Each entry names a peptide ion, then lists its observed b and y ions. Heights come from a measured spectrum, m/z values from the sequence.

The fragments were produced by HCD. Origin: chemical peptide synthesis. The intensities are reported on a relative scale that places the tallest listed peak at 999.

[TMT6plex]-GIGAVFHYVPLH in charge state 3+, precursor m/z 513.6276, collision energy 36
156.077 999 y1
269.161 70 y2
366.214 440 y3
383.206 180 y6^2+
400.276 120 b2
456.269 749 b7^2+
457.297 100 b3
465.282 110 y4
528.334 430 b4
537.800 400 b8^2+
587.335 270 b9^2+
627.403 539 b5
692.403 30 b11^2+
765.404 50 y6
774.471 609 b6
911.530 30 b7

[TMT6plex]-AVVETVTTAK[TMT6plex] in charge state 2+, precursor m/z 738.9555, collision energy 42
301.207 999 b1
376.276 470 y1
400.276 869 b2
447.313 240 y2
499.344 410 b3
548.361 210 y3
628.387 470 b4
649.408 300 y4
729.434 330 b5
748.477 100 y5
828.503 110 b6
849.524 150 y6
929.551 70 b7
978.567 80 y7
1077.635 70 y8
1176.704 30 y9

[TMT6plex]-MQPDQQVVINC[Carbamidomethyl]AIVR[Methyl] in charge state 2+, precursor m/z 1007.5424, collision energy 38
189.135 460 y1
288.203 20 y2
361.211 849 b1
401.287 30 y3
472.324 60 y4
489.269 999 b2
632.355 50 y5
701.349 460 b4
746.398 120 y6
829.408 130 b5
859.482 130 y7
957.466 220 b6
958.550 190 y8
1056.535 190 b7
1155.603 150 b8
1185.677 80 y10
1268.687 50 b9
1313.736 250 y11
1428.763 30 y12
1525.816 340 y13
1653.874 50 y14